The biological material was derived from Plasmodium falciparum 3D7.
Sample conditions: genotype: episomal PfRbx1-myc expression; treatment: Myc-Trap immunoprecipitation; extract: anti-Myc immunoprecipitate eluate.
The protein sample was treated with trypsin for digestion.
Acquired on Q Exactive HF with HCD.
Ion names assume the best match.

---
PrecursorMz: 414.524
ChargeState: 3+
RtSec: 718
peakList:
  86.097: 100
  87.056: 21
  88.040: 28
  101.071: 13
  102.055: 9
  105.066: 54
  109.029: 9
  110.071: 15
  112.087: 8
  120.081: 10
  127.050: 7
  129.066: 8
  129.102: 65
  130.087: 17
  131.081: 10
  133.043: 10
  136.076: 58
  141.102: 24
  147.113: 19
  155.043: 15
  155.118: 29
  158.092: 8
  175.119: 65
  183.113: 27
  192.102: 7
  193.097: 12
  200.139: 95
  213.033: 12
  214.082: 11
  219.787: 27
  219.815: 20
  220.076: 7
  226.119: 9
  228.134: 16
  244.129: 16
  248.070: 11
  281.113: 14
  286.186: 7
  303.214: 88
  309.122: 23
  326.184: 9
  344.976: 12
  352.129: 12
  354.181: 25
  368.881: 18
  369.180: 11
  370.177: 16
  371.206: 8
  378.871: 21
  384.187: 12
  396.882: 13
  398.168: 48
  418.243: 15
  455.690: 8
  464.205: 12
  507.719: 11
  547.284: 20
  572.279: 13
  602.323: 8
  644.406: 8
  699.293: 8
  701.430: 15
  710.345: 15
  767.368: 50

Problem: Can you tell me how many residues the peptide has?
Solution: Residues: 10.

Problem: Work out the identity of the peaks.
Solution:
ion	m/z
immonium L/I	86.097
a1	87.056
immonium D	88.040
immonium E	102.055
immonium R-NH3	112.087
immonium C(cam)	133.043
immonium Y	136.076
y1-NH3	158.092
y1	175.119
a2	200.139
int SC[Carbamidomethyl]-CO	220.076
b2	228.134
int DK	244.129
int SC[Carbamidomethyl]	248.070
y2-NH3	286.186
y2	303.214
y6 2+	384.187
y3	418.243
y7-NH3 2+	455.690
y7 2+	464.205
y8 2+	507.719
y4	547.284
y5	710.345
y6	767.368

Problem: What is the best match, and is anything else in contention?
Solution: NISC[Carbamidomethyl]GYEDKR
Reliability: 99%

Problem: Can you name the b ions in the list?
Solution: b2.

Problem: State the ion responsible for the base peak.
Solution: That peak, m/z 86.097, is immonium L/I: the immonium ion of leucine or isoleucine.

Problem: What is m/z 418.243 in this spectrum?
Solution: The ion y3 accounts for m/z 418.243: the last 3 residues (DKR), charge 1+.